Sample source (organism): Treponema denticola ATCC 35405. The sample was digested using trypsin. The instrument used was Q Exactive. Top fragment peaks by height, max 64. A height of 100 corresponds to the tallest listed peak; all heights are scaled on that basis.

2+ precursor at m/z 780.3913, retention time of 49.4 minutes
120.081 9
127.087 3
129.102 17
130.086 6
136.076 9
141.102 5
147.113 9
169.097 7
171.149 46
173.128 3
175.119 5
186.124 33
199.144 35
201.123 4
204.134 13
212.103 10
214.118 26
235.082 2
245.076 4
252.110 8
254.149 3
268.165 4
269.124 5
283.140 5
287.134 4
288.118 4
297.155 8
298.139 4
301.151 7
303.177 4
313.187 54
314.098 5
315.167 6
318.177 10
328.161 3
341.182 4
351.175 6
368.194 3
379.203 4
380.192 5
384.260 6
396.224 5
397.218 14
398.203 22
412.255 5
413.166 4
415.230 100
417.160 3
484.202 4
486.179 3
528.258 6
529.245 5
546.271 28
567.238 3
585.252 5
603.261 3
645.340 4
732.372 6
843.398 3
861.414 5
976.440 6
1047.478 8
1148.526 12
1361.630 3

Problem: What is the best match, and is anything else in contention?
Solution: VVNVTADESVMPNGK - 0.99

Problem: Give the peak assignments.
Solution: y4 415.230, b3 313.187, a2 171.149, b2 199.144, y2-H2O 186.124, y5 546.271, internal-VN 214.118, y4-NH3 398.203, y1-H2O 129.102, y4-H2O 397.218, y2 204.134, y11 1148.526, y3 318.177, internal-PN 212.103, y1 147.113, internal-NVT-H2O 297.155, y10 1047.478, y3-NH3 301.151, y9 976.440, y7 732.372, a4 384.260, internal-NVT 315.167, y1-NH3 130.086, y5-NH3 529.245, internal-PNG 269.124, b4 412.255, y8 861.414, y6 645.340, internal-VT 201.123, internal-DE 245.076, internal-TAD 288.118, internal-TADE 417.160, y13 1361.630, internal-VT-CO 173.128, y8-H2O 843.398

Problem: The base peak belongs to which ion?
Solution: m/z 415.230 is labelled y4, which refers to the last 4 residues (PNGK), charge 1+.

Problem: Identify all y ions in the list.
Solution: y1, y2, y3, y4, y5, y6, y7, y8, y9, y10, y11 and y13.